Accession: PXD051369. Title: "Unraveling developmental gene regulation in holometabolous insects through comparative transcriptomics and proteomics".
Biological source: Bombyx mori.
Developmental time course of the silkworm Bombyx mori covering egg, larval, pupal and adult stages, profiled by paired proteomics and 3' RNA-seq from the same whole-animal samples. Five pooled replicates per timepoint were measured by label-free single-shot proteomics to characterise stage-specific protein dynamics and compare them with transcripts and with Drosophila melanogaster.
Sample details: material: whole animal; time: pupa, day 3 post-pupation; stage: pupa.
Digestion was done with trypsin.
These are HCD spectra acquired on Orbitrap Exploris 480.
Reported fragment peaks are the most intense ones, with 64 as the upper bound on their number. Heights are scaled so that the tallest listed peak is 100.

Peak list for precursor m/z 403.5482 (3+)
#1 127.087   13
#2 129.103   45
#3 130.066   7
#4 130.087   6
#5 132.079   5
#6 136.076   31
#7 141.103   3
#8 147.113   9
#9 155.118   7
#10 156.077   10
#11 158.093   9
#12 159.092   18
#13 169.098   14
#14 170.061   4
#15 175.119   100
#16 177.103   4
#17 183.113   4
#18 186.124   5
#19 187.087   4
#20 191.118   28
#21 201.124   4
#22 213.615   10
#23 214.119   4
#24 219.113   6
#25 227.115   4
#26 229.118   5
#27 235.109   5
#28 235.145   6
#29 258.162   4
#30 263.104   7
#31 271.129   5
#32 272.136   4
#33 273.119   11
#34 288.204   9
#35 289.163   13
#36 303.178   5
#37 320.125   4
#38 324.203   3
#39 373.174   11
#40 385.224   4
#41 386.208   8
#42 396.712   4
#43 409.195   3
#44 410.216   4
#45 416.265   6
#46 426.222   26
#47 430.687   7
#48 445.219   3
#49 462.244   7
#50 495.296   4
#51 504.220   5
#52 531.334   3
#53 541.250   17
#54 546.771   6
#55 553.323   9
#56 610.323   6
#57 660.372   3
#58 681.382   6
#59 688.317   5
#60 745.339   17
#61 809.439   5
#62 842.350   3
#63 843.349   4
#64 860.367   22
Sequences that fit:
#1 VWNQQHLQR (prob. 99%)
Modifications: none; Elemental formula: C53H81N19O14; Precursor error: +1.4 ppm; Protein: Vacuolar protein sorting-associated protein 45 (A0A8R2R323); Position in protein: 150-158; Organism: Bombyx mori; Order not shown by the fragments: V1-W2
Interpreted peaks: 158.093 is y1-NH3; 159.092 is imm W; 175.119 is y1; 258.162 is a2; 303.178 is y2; 396.712 is y6-NH3²⁺; 416.265 is y3; 445.219 is b7-NH3²⁺; 462.244 is y7²⁺; 546.771 is y8-NH3²⁺; 553.323 is y4; 681.382 is y5; 809.439 is y6
Apparently also in the isolation window: KAFDGFDHNR, 3+, precursor 402.86. Ions: 289.163 is y2; 426.222 is y3; 541.250 is y4; 688.317 is y5; 745.339 is y6; 860.367 is y7